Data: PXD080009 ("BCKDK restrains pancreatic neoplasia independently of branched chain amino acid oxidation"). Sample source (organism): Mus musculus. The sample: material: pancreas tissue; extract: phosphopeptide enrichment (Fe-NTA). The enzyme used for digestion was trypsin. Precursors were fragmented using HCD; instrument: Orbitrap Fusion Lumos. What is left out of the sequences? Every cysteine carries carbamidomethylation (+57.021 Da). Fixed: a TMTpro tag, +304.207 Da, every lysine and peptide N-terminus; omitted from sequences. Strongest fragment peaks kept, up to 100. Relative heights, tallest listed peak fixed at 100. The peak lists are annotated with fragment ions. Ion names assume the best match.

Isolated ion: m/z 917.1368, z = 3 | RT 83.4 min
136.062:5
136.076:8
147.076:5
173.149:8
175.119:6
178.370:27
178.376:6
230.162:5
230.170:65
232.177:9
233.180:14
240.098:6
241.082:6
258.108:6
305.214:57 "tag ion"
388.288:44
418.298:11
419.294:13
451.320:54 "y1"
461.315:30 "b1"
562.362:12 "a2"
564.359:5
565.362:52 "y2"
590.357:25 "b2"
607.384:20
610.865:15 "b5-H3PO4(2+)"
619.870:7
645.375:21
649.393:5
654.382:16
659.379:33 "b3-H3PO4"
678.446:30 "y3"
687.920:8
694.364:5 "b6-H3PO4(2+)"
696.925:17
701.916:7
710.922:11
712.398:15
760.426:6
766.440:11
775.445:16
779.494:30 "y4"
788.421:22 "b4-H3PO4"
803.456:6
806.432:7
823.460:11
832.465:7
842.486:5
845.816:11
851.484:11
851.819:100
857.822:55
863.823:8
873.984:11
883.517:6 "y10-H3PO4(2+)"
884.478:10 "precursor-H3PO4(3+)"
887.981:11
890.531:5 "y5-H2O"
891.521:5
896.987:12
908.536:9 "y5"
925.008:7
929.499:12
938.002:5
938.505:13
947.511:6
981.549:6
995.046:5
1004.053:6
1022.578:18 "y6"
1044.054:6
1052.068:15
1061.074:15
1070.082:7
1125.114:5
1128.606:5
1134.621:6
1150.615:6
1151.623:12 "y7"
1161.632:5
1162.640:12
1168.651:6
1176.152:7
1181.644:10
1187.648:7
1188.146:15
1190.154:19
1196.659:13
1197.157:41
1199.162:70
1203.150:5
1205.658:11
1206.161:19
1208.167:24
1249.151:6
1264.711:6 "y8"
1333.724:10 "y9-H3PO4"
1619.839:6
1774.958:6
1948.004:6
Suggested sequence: RES(ph)EKS(ph)LENETLNK (0.90) or RES(ph)EKSLENET(ph)LNK (0.05)
The site of the modification is ambiguous.
PTMs: phosphorylation on S3 and phosphorylation on S6 | Formula: C92[13C]21H194N24[15N]6O43P2 | Calculated monoisotopic mass: 2748.3918 Da | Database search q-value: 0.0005 | Protein: Eukaryotic translation initiation factor 4B (Eif4b, Q8BGD9) | Residues: 440-453 | Neutral mass: 2748.389 Da